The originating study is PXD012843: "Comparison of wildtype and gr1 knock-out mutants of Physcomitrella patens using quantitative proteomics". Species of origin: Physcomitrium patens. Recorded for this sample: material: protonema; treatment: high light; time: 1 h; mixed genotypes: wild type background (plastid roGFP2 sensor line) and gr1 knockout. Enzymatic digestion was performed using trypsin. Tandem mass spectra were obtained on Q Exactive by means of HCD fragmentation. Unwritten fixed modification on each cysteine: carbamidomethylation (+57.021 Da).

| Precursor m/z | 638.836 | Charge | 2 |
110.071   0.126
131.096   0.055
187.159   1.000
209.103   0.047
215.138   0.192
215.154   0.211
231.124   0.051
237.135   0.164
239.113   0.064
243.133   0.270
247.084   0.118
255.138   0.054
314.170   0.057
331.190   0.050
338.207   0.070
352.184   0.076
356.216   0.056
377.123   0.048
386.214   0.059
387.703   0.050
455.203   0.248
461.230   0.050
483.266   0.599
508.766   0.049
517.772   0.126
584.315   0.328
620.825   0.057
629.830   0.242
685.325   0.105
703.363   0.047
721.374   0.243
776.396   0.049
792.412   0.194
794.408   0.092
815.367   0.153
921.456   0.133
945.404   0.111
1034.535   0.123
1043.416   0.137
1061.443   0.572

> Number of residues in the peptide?
Peptide length = 12 residues.

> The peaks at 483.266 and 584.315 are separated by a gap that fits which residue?
Delta = 101.049; match: threonine (T) (residue mass 101.048).

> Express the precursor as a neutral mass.
1275.657 Da = 2 × (m/z − 1.00728).

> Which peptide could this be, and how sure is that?
EILEAHTPPGGR
Match confidence: 99%

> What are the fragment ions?
H immonium	110.071
internal AH	209.103
a2	215.138
internal HT	239.113
b2	243.133
internal LEA	314.170
b3-H2O	338.207
y7-H2O++	352.184
b3	356.216
y4	386.214
y8-H2O++	387.703
y9++	461.230
y5	483.266
y10-H2O++	508.766
y10++	517.772
y6	584.315
precursor-H2O++	629.830
y7-H2O	703.363
y7	721.374
b7-H2O	776.396
y8	792.412
b7	794.408
y9	921.456
y10	1034.535

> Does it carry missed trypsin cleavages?
It has none.

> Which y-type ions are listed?
y4, y5, y6, y7, y8, y9 and y10.

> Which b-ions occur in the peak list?
b2, b3 and b7.